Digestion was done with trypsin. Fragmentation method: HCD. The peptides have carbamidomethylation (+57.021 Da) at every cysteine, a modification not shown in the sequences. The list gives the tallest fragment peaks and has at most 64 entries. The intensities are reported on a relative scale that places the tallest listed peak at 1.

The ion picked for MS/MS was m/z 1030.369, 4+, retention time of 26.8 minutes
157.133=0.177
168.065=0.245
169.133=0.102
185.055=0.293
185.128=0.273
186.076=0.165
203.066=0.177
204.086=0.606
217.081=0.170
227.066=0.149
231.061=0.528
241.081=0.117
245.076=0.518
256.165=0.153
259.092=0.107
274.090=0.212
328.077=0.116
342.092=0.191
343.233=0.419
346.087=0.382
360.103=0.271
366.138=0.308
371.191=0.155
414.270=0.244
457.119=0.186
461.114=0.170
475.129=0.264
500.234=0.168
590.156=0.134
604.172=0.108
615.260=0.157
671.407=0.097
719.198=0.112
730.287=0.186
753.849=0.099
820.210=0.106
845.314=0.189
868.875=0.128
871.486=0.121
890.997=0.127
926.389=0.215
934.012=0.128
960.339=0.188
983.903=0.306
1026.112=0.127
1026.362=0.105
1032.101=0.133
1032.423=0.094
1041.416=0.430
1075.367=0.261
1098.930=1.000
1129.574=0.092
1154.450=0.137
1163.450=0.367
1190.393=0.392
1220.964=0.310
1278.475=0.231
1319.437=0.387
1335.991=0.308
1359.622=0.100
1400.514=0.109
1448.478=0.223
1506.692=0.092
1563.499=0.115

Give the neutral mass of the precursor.
A neutral mass of 4117.447 Da follows from (m/z − 1.00728) × 4.

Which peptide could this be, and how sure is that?
#1 LAADEDDDDDDEEDDDEDDDDDDFDDEEAEEKAPVK | 99%

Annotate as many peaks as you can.
a2	157.133
b2	185.128
int. DD-CO	203.066
int. DE-CO	217.081
int. DE-H2O	227.066
int. DD	231.061
int. EE-H2O	241.081
int. DE	245.076
b3	256.165
int. EE	259.092
int. DED-H2O	342.092
y3	343.233
int. DDD	346.087
int. DED	360.103
b4	371.191
y4	414.270
int. DDDD	461.114
int. DEDD	475.129
b5	500.234
b6	615.260
y6	671.407
b7	730.287
y13++	753.849
b8	845.314
y15++	868.875
y8	871.486
y23+++	890.997
y16++	926.389
y24+++	934.012
b9	960.339
y17++	983.903
p-NH3++++	1026.112
p-NH3++++ isotope	1026.362
y18++	1041.416
b10	1075.367
y19++	1098.930
y10	1129.574
y20-H2O++	1154.450
y20++	1163.450
b11	1190.393
y21++	1220.964
y22++	1278.475
b12	1319.437
y23++	1335.991
y12	1359.622
y24++	1400.514
b13	1448.478
y13	1506.692
b14	1563.499